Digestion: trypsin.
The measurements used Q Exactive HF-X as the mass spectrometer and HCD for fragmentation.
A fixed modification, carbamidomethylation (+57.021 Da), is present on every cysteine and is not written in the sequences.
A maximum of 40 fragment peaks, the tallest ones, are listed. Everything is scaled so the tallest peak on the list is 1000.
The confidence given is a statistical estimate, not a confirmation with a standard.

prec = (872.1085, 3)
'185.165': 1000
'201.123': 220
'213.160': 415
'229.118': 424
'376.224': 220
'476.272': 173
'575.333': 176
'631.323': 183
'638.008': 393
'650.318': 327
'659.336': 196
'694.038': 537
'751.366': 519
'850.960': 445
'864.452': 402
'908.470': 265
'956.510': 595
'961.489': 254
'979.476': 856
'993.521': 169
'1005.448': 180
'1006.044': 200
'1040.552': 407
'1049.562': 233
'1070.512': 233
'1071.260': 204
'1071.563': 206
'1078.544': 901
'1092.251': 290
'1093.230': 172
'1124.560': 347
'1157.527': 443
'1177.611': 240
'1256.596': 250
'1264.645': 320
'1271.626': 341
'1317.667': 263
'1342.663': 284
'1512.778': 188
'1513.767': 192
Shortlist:
- IESNANGIGVFGLAFYENNTDKLK (high, 90%)
Molecular formula: C117H180N30O38
Calculated mass: 2613.3075 Da
Precursor error: -1.5 ppm
Explained intensity: 14%
Peak assignments:
m/z 961.49: y8+
m/z 1124.56: y9+
m/z 1271.63: y10+
m/z 1342.66: y11+
m/z 1512.78: y13+
m/z 908.47: y16++
m/z 993.52: y18++